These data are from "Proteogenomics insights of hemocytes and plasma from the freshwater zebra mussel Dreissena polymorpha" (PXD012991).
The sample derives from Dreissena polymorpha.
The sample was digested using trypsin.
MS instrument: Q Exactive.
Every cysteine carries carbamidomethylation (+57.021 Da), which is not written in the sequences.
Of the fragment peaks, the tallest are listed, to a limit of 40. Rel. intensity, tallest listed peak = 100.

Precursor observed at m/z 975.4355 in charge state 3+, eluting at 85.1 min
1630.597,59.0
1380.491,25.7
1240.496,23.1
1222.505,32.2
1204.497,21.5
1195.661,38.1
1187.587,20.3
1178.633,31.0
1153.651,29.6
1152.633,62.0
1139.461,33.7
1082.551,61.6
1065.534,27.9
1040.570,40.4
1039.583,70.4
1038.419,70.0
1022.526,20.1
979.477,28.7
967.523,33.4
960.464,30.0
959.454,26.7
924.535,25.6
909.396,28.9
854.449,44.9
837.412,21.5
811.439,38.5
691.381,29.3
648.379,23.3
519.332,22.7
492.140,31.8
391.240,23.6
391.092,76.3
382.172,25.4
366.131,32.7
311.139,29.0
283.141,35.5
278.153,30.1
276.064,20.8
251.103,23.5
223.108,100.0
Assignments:
278.153: y2 +MK
391.240: y3 +I
691.381: y5 +EK[+43.0058]
854.449: y6 +Y
967.523: y7 +L
1082.551: y8 +D
1195.661: y9 +L
251.103: b2 +SY
366.131: b3 +D
1038.419: b9
1139.461: b10 +T
1240.496: b11 +T
1630.597: b14 +CDD
837.412: y6-17
1065.534: y8-17
1178.633: y9-17
1222.505: b11-18
223.108: a2
276.064: internal CD
391.092: internal CDD
492.140: internal TCDD
Interpretation: SYDATSHFETTCDDVLDLYEK[+43.0058]IMK, probability 0.85
PTMs: carbamylation on K21
Molecular formula: C126H190N30O46S2
Theoretical neutral mass: 2923.2892 Da
Mass error: -1.5 ppm
Protein match: Rab GDP dissociation inhibitor (DPMN_121140, A0A9D4GSZ6)
Location: 404-427
Neutral mass: 2923.285 Da